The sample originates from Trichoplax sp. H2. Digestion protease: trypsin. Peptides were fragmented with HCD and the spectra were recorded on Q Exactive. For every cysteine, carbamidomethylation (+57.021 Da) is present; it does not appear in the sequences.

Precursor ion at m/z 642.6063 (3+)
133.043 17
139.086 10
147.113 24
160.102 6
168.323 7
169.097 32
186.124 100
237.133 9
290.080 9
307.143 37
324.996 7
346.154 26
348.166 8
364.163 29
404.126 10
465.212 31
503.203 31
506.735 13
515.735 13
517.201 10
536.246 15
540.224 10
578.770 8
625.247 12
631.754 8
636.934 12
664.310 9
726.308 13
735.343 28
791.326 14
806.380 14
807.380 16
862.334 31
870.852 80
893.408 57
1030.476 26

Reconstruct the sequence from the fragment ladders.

The 3+ precursor at m/z 642.6063 corresponds to a neutral mass of 1924.797 Da.

In the y series, reading runs from the C-terminus and begins at water plus a proton (19.018):
y1 147.113: +128.095 = K
y2 307.143: +160.030 = C(+57.02)
y3 364.163: +57.020 = G
y4 465.212: +101.049 = T
y5 536.246: +71.034 = A
y6 664.310: +128.064 = Q
y7 735.343: +71.033 = A
y8 806.380: +71.037 = A
y9 893.408: +87.028 = S
y10 1030.476: +137.068 = H
Going from the last y ion to the whole peptide (MH+): 895.33 = an unresolved gap

From a start of one proton (1.007), the b ions read from the N-terminal end:
b2 186.124: +185.117 = a gap (could be G + K, in either order)
b3 346.154: +160.030 = C(+57.02)

Across the two ladders, b 346.154 to the complement of y 1030.476: 550.18 = an unresolved gap

These steps get as far as [gap 185.117]C[gap 550.18]HSAAQATGCK, leaving the gaps open.

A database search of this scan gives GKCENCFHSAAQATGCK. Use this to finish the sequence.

185.117 Da is GK, whose residues add up to 185.116.
550.18 Da is ENC(cam)F, whose residues add up to 550.185.
The whole peptide comes to 1924.798 Da, against 1924.797 measured.

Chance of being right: 99%
Fragment matches: 133.04 = imm(C(cam)) | 147.11 = y1 | 169.10 = b2-17 | 186.12 = b2 | 290.08 = int(CE) | 307.14 = y2 | 346.15 = b3 | 364.16 = y3 | 404.13 = int(CEN) | 465.21 = y4 | 506.74 = y10-18^2 | 515.74 = y10^2 | 517.20 = b8^2 | 536.25 = y5 | 631.75 = b11^2 | 636.93 = prec-17^3 | 664.31 = y6 | 726.31 = y13^2 | 735.34 = y7 | 806.38 = y8 | 862.33 = y15-17^2 | 870.85 = y15^2 | 893.41 = y9 | 1030.48 = y10